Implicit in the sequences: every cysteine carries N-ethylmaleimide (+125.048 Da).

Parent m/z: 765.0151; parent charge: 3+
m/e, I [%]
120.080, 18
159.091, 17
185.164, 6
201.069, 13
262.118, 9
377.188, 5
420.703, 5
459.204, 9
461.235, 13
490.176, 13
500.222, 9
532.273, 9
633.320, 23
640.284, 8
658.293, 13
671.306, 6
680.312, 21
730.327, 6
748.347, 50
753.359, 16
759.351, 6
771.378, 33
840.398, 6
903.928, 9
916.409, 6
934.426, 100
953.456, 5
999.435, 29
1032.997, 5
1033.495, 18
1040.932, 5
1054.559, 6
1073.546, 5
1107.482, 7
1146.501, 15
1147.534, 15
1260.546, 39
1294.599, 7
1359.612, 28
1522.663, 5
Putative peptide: HTNFGTICFNVWDTAGQEK
Posterior probability: 99%
PTMs: only the fixed ones; Chemical formula: C102H145N27O32S; Share of listed intensity explained: 84%; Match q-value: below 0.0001; Precursor neutral mass: 2292.023 Da; Peptide ends: one end was not made by the enzyme
Matched peaks: [(934.43, "y8+"), (748.35, "y7+"), (1260.55, "b10+"), (771.38, "b7+"), (999.44, "b8+"), (1359.61, "b11+"), (633.32, "y6+"), (680.31, "b11++"), (120.08, "imm F"), (1033.50, "y9+"), (159.09, "imm W"), (1147.53, "y10+"), (1146.50, "b9+"), (658.29, "b6+"), (461.24, "y4+"), (490.18, "internal-CFN"), (532.27, "y5+"), (500.22, "b4+"), (459.20, "y8-NH3++"), (262.12, "internal-NF"), (640.28, "b6-H2O+"), (1294.60, "y11+"), (671.31, "b11-H2O++"), (916.41, "y8-H2O+"), (1522.66, "y12+"), (377.19, "b7-H2O++")]

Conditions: Organisms in this study: Yarrowia lipolytica and Rhodotorula toruloides. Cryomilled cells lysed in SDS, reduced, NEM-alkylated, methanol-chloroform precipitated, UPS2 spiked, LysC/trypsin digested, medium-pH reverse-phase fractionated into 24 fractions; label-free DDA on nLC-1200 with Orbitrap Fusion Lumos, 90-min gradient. Sample conditions: strain: IFO0880; material: cells; method: label-free data-dependent acquisition, Orbitrap Fusion Lumos. Protease: trypsin. Ion dissociation was performed by HCD.